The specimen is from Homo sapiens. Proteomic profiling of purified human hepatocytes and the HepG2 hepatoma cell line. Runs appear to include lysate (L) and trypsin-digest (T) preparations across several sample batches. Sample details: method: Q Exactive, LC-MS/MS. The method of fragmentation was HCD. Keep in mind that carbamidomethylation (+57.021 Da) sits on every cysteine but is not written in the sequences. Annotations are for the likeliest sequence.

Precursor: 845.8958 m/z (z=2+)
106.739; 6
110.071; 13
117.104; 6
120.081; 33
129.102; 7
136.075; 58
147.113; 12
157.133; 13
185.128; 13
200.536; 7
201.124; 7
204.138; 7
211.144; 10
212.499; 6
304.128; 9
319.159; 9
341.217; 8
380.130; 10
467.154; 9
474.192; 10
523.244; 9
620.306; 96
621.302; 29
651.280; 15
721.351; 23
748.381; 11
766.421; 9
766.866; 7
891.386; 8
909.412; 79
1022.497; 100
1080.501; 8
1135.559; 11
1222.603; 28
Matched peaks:
y1 +K: 147.113
y3 +GD: 319.159
y5 +GF: 523.244
y6 +P: 620.306
y7 +T: 721.351
y9 +GM: 909.412
y10 +L: 1022.497
y12 +SI: 1222.603
y14^2 +YM(ox): 766.866
y1-H2O: 129.102
y9-H2O: 891.386
b3-H2O: 304.128
b6-H2O: 651.280
internal SI: 201.124
F immonium: 120.081
Y immonium: 136.075
Proposed peptide: ASYM(ox)SILGMTPGFGDK 0.99
Chemical formula: C74H115N17O24S2 | Calculated mass: 1689.7742 Da | Mass error: +1.7 ppm | Bonds covered: 9 of 15 | Measured neutral mass: 1689.777 Da